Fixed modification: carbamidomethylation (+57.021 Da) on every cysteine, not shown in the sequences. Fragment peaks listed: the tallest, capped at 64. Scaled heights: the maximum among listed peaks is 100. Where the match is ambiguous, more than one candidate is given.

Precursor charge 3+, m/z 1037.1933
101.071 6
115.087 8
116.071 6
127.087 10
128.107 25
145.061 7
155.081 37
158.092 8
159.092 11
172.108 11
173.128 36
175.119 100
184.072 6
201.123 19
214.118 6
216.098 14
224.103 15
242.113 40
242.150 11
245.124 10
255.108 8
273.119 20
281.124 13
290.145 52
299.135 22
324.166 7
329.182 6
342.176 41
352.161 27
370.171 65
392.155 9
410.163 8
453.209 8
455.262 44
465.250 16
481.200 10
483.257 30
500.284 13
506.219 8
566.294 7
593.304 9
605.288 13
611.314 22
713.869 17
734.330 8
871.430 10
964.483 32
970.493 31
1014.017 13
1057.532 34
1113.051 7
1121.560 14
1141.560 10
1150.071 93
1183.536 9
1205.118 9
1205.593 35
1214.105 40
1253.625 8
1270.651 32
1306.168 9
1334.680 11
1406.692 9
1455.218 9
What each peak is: imm(Q) (101.07); int(PG-CO) (127.09); int(GS) (145.06); int(PG) (155.08); y1-NH3 (158.09); imm(W) (159.09); a2 (173.13); y1 (175.12); b2 (201.12); int(QS) (216.10); int(PGS-H2O) (224.10); int(PGS) (242.11); int(LQ) (242.15); y2-NH3 (273.12); y2 (290.15); int(PGSG) (299.14); int(SGAL) (329.18); int(PGSGA) (370.17); int(PGSGAL) (483.26); y4 (506.22); y5 (605.29); y11^2 (713.87); y6 (734.33); y13^2 (871.43); y15^2 (964.48); y16^2 (1014.02); y17^2 (1057.53); y18-NH3^2 (1113.05); y18^2 (1121.56); y19-NH3^2 (1141.56); y19^2 (1150.07); y9-NH3 (1183.54); y20-NH3^2 (1205.59); y20^2 (1214.11); y21^2 (1270.65); y22^2 (1306.17); y23^2 (1334.68); y25^2 (1406.69); y26^2 (1455.22)
Top hit: VTPGSGALQGQSVSVWELLFYREVSEDR
Conf.: confident
Modifications: none
Elemental formula: C138H213N37O45
Intensity explained: 72%
Residues whose order the peaks leave open: V1-T2, G4-S5, S14-V15, W16-E17, L18-R22, S25-E26

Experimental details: Sample: Homo sapiens. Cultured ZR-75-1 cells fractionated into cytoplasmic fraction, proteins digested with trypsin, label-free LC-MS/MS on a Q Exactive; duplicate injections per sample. Sample conditions: strain: ZR-75-1; material: cultured breast cancer cells; health: breast carcinoma cell line; method: label-free LC-MS/MS, Q Exactive. Proteins were subjected to digestion with trypsin. Fragmentation = HCD.